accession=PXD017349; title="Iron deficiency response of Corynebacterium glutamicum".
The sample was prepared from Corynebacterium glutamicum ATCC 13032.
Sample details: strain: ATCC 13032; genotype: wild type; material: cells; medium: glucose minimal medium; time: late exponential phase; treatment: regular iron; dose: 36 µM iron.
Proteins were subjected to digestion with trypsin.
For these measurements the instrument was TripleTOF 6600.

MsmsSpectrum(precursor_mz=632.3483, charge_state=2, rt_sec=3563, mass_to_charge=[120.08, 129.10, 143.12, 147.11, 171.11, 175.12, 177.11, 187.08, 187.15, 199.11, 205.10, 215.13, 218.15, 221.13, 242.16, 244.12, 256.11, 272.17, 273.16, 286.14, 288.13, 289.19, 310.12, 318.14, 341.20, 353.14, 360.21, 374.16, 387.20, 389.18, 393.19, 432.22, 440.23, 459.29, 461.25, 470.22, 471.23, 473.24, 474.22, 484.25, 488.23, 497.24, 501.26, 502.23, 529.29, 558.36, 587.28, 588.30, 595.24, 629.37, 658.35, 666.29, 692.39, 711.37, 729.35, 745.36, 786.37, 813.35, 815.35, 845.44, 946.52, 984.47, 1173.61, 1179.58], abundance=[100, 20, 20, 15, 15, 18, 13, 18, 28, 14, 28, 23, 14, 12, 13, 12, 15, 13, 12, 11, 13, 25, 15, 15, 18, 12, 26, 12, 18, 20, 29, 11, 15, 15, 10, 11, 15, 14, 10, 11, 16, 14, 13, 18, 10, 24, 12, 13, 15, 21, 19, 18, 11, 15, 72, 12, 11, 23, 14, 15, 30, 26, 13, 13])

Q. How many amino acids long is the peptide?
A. The peptide is 13 residues long.

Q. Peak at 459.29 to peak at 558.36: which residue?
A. A residue mass of 99.07, that of valine (V), matches the observed gap of 99.07.

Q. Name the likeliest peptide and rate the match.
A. FGITTDAVVAAAK
Certainty: 0.99

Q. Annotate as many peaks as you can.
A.
ion	m/z
imm F	120.08
b2	205.10
y2	218.15
internal DAV	286.14
y3	289.19
y5	459.29
y6	558.36
y10	946.52

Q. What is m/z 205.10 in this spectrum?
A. The peak at m/z 205.10 is b2: the first 2 residues (FG), charge 1+.

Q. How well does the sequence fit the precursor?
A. Taking 632.3508 as the calculated m/z, the error equals -4.0 ppm.

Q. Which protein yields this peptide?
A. Transketolase (Cgl1574, Q8NQ65), residues 659 to 671.

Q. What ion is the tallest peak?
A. What appears at m/z 120.08 is imm F, namely the immonium ion of phenylalanine.